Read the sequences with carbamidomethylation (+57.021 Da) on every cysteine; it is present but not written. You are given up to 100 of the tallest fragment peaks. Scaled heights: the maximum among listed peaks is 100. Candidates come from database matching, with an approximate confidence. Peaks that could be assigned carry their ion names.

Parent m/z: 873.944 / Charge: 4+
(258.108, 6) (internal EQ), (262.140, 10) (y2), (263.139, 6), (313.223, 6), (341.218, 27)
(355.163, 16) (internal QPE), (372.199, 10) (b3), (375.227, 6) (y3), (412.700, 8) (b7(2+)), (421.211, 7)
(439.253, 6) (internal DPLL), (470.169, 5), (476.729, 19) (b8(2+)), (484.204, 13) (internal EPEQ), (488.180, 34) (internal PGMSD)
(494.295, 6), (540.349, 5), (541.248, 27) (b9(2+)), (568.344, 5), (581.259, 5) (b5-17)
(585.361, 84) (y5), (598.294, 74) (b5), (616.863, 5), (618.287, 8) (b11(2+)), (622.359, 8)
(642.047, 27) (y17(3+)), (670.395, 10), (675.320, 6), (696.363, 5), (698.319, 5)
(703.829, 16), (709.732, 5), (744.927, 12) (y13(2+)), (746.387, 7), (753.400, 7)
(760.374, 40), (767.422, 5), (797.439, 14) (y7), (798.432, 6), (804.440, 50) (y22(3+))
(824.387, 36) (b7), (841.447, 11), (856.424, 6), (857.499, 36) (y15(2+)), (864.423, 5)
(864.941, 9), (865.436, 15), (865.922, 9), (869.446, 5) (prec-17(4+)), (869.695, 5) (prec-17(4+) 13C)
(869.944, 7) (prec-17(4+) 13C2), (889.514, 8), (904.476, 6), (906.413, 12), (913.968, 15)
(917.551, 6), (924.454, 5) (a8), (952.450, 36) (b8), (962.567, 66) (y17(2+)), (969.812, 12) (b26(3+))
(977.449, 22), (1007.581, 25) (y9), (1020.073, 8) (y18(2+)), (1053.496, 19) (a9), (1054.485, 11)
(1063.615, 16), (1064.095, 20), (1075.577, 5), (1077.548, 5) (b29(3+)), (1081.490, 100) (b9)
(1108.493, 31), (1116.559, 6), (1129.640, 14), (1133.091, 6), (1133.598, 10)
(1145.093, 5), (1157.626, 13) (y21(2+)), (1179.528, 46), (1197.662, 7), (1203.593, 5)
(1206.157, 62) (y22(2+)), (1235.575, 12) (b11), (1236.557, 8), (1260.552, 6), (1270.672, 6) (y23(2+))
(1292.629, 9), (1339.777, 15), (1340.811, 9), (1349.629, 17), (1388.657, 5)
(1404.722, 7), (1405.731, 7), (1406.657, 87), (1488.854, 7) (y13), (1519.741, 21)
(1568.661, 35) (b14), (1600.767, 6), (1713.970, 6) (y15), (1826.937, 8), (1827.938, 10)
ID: SRQPEPEQEPGMSDPLPKPLRDPLPDPLLDK as its M+1 isotope
Confidence: good
PTMs: none | Elemental formula: C153H247N41O50S | Theoretical neutral mass: 3490.7766 Da | Matched intensity: 57% | From protein: Pulmonary surfactant-associated protein B (SFTPB, P07988) | Residues: 145-175 | Species: Homo sapiens | Observed mass: 3491.747 Da (M+1 peak) | Order taken from the database: S1-Q3, P4-E5, P6-E7, M12-S13, P15-L16, P17-K18, P19-D22, P23-L24, P25-D26, P27-L28, D30-K31

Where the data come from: Sample species: Homo sapiens. The sample: material: lung tissue; clinical group: lung adenocarcinoma tumor; method: nanoLC-MS/MS, Q Exactive Plus, data-dependent, label-free. Digestion: trypsin. Fragment ions were generated by HCD.